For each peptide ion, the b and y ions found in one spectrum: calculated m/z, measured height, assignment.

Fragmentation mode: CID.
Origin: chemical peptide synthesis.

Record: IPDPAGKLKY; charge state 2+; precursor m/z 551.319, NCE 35
182.081	10	y1
211.144	30	b2
310.176	40	y2
326.171	200	b3
388.737	300	y7++
423.224	30	b4
446.250	130	y8++
460.782	599	b9++
494.261	30	b5
494.777	999	y9++
608.377	50	y5
679.377	80	b7
776.466	659	y7
792.461	40	b8
891.493	180	y8
920.556	30	b9
988.546	70	y9

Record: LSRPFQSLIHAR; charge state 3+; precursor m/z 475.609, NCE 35
175.119	50	y1
192.111	120	y3++
201.123	30	b2
227.642	20	b4++
246.156	130	y2
248.653	180	y4++
301.176	40	b5++
305.195	80	y5++
348.711	110	y6++
357.224	80	b3
365.206	280	b6++
383.215	809	y3
408.722	320	b7++
412.741	10	y7++
454.277	30	b4
465.264	370	b8++
486.275	10	y8++
496.299	999	y4
521.806	70	b9++
534.801	100	y9++
590.335	150	b10++
601.346	90	b5
609.383	200	y5
612.852	70	y10++
625.854	60	b11++
656.368	400	y11++
696.415	400	y6
729.404	140	b6
816.436	200	b7
929.520	190	b8
1042.604	50	b9

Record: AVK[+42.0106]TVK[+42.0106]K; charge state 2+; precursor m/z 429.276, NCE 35
147.113	100	y1
171.113	190	b2
317.218	260	y2
341.218	579	b3
344.224	999	y5++
356.224	20	b6++
393.758	150	y6++
416.287	220	y3
442.266	80	b4
517.334	969	y4
541.334	40	b5
687.440	819	y5
711.440	150	b6

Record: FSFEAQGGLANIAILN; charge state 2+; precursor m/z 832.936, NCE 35
246.145	40	y2
359.229	40	y3
430.266	70	y4
511.219	40	b4
543.350	30	y5
582.256	30	b5
657.393	130	y6
710.314	999	b6
728.430	150	y7
767.336	799	b7
824.357	70	b8
898.536	50	y9
937.441	210	b9
955.557	170	y10
1008.479	160	b10
1083.616	80	y11
1122.521	60	b11
1154.653	70	y12
1235.605	160	b12
1283.695	10	y13
1306.643	190	b13
1419.727	360	b14
1532.811	20	b15

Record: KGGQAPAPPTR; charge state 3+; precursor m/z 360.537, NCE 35
221.624	10	b5++
235.640	999	y4++
270.150	440	b6++
271.158	10	y5++
305.669	400	b7++
319.685	270	y6++
354.195	40	b8++
371.204	30	b4
373.219	220	y3
442.241	270	b5
470.272	689	y4
541.309	50	y5
610.331	420	b7
638.362	40	y6

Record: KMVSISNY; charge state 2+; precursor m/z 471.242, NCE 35
182.081	320	y1
260.143	50	b2
280.167	20	b5++
296.124	150	y2
359.211	430	b3
380.705	40	b7++
383.156	679	y3
446.243	110	b4
496.240	80	y4
559.327	999	b5
583.272	410	y5
646.359	220	b6
682.341	90	y6
760.402	529	b7
813.381	10	y7

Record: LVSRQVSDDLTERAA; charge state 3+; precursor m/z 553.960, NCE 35
213.160	80	b2
228.650	10	b4++
274.145	50	y5++
300.192	10	b3
317.193	70	y3
330.687	40	y6++
342.214	70	b6++
385.730	80	b7++
388.201	10	y7++
443.243	90	b8++
445.714	60	y8++
446.236	320	y4
456.293	30	b4
489.230	60	y9++
500.757	609	b9++
538.765	60	y10++
547.283	529	y5
557.299	10	b10++
584.352	50	b5
602.794	10	y11++
607.822	180	b11++
660.367	130	y6
672.344	50	b12++
680.844	50	y12++
683.420	90	b6
724.360	999	y13++
750.394	240	b13++
770.452	280	b7
773.895	90	y14++
775.394	80	y7
785.913	220	b14++
885.479	50	b8
890.421	60	y8
977.453	50	y9
1000.506	80	b9
1113.590	30	b10

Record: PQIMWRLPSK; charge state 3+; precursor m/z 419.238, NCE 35
147.113	71	y1
226.119	316	b2
234.145	20	y2
300.695	10	y5++
331.198	71	y3
339.203	102	b3
393.735	82	y6++
406.715	92	b6++
444.282	41	y4
459.255	163	y7++
463.257	71	b7++
470.243	41	b4
511.784	61	b8++
515.797	999	y8++
555.300	184	b9++
579.826	622	y9++
600.383	31	y5
786.462	82	y6
812.424	20	b6
917.503	41	y7
925.508	31	b7

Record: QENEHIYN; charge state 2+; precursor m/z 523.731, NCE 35
258.108	122	b2
273.637	41	y4++
296.124	999	y2
319.630	61	b5++
338.158	41	y5++
376.172	82	b6++
395.180	143	y6++
409.208	122	y3
457.704	816	b7++
459.701	122	y7++
501.194	428	b4
546.267	204	y4
638.253	163	b5
675.310	61	y5
751.337	510	b6
789.353	265	y6
914.400	387	b7
918.395	82	y7

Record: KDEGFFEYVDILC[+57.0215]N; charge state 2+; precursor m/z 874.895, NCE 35
293.091	200	y2
373.172	20	b3
406.175	300	y3
430.193	20	b4
519.260	70	y4
577.262	240	b5
615.769	40	b10++
634.286	260	y5
672.311	120	b11++
724.330	260	b6
728.853	200	b12++
733.355	250	y6
808.869	390	b13++
853.373	759	b7
896.418	270	y7
1016.436	430	b8
1025.461	150	y8
1115.504	999	b9
1172.529	200	y9
1230.531	260	b10
1319.598	20	y10
1343.615	949	b11
1376.619	20	y11
1456.699	729	b12
1505.662	60	y12
1616.730	10	b13